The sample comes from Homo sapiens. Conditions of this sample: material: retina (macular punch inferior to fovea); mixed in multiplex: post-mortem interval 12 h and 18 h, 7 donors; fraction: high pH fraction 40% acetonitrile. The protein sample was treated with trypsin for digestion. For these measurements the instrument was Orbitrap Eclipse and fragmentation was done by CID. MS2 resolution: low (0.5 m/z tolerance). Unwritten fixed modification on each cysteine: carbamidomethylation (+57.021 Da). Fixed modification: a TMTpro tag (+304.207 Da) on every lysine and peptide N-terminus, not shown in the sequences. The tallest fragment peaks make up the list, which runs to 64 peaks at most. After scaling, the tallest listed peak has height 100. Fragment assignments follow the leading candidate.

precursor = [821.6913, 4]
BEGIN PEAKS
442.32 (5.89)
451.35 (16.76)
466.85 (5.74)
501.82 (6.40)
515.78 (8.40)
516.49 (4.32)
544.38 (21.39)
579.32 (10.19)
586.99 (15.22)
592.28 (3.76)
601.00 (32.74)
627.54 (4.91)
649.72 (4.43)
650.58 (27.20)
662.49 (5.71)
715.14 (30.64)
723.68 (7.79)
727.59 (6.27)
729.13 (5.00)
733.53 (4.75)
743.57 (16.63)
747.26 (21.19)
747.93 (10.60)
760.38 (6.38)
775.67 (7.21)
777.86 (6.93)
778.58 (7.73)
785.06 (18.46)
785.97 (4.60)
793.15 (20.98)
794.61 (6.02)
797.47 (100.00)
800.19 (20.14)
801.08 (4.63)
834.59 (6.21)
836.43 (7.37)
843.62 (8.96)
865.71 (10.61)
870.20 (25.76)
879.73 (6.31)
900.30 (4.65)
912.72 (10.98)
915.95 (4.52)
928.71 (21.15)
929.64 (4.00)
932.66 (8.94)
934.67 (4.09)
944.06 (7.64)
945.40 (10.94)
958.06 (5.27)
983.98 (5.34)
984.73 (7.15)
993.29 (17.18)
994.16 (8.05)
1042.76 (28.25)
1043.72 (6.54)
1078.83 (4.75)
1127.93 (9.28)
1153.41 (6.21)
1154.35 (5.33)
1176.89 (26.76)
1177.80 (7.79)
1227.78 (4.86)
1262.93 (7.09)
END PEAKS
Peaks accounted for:
451.35	y1 +K
579.32	y2 +Q
760.38	y3 +T[Phospho]
932.66	y5 +TA
843.62	y12²⁺
928.71	y14²⁺ +GL
993.29	y15²⁺ +E
1042.76	y16²⁺ +V
1127.93	y18²⁺ +GI
442.32	b5²⁺
515.78	b6²⁺ +F
544.38	b7²⁺ +G
601.00	b8²⁺ +I
650.58	b9²⁺ +V
715.14	b10²⁺ +E
743.57	b11²⁺ +G
800.19	b12²⁺ +L
865.71	b13²⁺ +M
747.26	b18³⁺
1176.89	b19²⁺ +I
785.06	b19³⁺
1262.93	b21²⁺ +TA
945.40	b23³⁺ +T[Phospho]Q
733.53	y4-H3PO4
729.13	y11-H3PO4²⁺
794.61	y12-H3PO4²⁺
879.73	y14-H3PO4²⁺
944.06	y15-H3PO4²⁺
1078.83	y18-H3PO4²⁺
912.72	b23-H3PO4³⁺
797.47	prec-H3PO4⁴⁺
Suggested sequence: VIHDNFGIVEGLMTTVHAITAT[Phospho]QK (fairly high); VIHDNFGIVEGLMTTVHAIT[Phospho]ATQK (very low)
The peaks do not settle the modification site.
PTMs: phosphorylation on T22; Elemental formula: C131[13C]14H238N33[15N]4O44PS; Monoisotopic mass: 3282.7333 Da; Matched intensity: 69%; Cleavages seen: 14 of 23; Protein match: Glyceraldehyde-3-phosphate dehydrogenase (GAPDH, P04406); Location: 163-186; Neutral mass: 3282.736 Da